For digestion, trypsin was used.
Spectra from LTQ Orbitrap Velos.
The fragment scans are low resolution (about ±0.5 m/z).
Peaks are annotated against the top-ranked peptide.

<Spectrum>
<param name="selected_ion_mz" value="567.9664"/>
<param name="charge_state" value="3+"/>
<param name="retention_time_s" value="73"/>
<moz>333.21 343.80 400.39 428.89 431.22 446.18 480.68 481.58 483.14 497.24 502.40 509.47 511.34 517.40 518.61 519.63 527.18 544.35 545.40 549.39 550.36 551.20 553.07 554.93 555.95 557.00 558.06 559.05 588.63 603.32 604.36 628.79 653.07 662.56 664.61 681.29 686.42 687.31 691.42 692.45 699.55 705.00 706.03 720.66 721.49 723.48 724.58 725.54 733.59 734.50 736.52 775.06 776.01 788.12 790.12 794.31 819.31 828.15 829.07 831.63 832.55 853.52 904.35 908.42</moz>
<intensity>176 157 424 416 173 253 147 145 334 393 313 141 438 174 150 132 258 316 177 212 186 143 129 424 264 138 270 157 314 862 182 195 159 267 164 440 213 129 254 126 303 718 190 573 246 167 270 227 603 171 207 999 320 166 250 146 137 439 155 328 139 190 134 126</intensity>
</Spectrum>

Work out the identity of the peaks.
[(333.21, "y3"), (446.18, "y4"), (497.24, "b5"), (511.34, "y9 2+"), (603.32, "y11 2+"), (628.79, "b12 2+"), (653.07, "y12 2+"), (681.29, "b7"), (723.48, "y6"), (794.31, "y7 or b8"), (908.42, "y8 or b9")]

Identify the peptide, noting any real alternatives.
1) [-17.0265]-QASQVAILNANYIASR: very strong, 99%

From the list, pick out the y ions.
y3, y4, y6, y9, y11 and y12.